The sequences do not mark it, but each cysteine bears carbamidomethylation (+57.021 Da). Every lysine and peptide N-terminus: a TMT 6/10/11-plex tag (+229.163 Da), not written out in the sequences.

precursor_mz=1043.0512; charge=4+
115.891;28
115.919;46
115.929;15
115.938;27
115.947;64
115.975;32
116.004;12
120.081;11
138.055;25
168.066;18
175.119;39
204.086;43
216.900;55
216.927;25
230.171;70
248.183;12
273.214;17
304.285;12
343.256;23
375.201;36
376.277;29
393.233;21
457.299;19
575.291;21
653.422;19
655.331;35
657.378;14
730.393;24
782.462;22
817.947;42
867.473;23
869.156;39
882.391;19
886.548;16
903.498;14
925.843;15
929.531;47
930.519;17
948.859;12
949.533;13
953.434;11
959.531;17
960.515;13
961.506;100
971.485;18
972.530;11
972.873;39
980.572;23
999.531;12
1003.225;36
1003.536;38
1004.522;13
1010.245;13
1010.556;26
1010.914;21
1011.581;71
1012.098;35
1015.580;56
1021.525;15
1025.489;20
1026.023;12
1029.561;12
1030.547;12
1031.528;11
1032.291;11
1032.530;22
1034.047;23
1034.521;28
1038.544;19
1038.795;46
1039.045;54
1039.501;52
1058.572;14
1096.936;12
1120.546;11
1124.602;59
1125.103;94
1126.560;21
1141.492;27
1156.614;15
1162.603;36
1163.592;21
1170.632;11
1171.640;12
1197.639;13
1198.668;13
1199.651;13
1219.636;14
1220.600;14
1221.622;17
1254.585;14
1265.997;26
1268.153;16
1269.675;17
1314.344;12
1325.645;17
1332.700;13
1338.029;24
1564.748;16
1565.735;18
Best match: ANLEAFTADKDVAITNDKPAAAIGMAGSFTDAER
ID confidence: 90%
Modified residues: only the fixed ones | Formula: C173[13C]12H297N44[15N]3O59S | Calculated monoisotopic mass: 4168.1719 Da | Share of listed intensity explained: 36% | Backbone bonds with an ion: 15 of 33 | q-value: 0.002 | Residues the ladder does not order: A1-E4, A5-D9, A13-I14, T15-D17, P19-A21, G24-M25, G27-D31, A32-E33
Peak identities: 175.119 -> y1 | 375.201 -> y3 | 882.391 -> y8 | 953.434 -> y9 | 1141.492 -> y11 | 1254.585 -> y12 | 1564.748 -> y16 | 961.506 -> y17²⁺ | 1126.560 -> y20²⁺ | 1268.153 -> y23²⁺ | 1325.645 -> y24²⁺ | 657.378 -> b4 | 1162.603 -> b9 | 817.947 -> b11²⁺ | 867.473 -> b12²⁺ | 959.531 -> b14²⁺ | 1124.602 -> b17²⁺ | 869.156 -> b18³⁺ | 948.859 -> b21³⁺ | 972.530 -> b22³⁺ | 1010.245 -> b23³⁺ | 1029.561 -> b8-H2O | 1030.547 -> b8-NH3 | 1058.572 -> b16-NH3²⁺ | 273.214 -> a1 | 1038.544 -> precursor-H2O⁴⁺ | 1038.795 -> precursor-NH3⁴⁺ | 120.081 -> immonium F | 230.171 -> intact tag | 1039.045 -> precursor-NH3⁴⁺ isotope | 1125.103 -> b17²⁺ isotope

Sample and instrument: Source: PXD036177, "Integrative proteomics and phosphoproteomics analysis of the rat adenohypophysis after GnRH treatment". Source organism: Rattus norvegicus. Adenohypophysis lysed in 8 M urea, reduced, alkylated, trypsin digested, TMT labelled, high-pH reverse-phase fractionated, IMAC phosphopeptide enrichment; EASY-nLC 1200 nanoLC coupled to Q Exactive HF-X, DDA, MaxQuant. Sample conditions: material: adenohypophysis; multiplexed conditions: negative control and GnRH (gonadorelin) treated. The proteins underwent trypsin digestion. Fragmentation used: HCD.